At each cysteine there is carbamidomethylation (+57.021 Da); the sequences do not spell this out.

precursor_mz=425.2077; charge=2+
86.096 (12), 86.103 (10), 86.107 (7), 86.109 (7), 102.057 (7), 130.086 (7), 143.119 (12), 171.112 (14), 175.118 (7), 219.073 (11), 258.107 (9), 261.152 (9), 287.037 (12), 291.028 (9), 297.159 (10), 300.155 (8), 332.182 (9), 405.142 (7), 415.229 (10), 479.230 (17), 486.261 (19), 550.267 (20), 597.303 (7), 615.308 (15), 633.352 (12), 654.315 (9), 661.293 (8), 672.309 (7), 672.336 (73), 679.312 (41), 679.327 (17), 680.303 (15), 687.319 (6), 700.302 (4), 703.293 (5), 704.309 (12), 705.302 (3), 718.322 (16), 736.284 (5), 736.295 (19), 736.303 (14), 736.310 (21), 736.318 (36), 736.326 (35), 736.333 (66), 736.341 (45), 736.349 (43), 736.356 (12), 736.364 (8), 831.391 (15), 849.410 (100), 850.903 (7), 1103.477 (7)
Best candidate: LGEAM(+15.99)ANK
Confidence: confident
Modifications: oxidation on M5 | Bonds covered: 5 of 7 | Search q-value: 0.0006 | Organism: Helicobacter pylori | Residues whose order the peaks leave open: M5-A6, N7-K8
Ion assignments: 86.096 [imm(L/I)], 130.086 [y1-NH3], 143.119 [a2], 171.112 [b2], 258.107 [internal GEA], 261.152 [y2], 300.155 [b3], 405.142 [internal GEAM(+15.99)], 415.229 [y4-CH4SO], 479.230 [y4], 550.267 [y5], 615.308 [y6-CH4SO], 661.293 [y6-H2O], 679.312 [y6], 718.322 [y7-H2O], 736.326 [y7], 849.410 [precursor]

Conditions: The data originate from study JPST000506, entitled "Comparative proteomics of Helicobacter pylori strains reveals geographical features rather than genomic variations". The sample: organism: Helicobacter pylori. Digested with trypsin.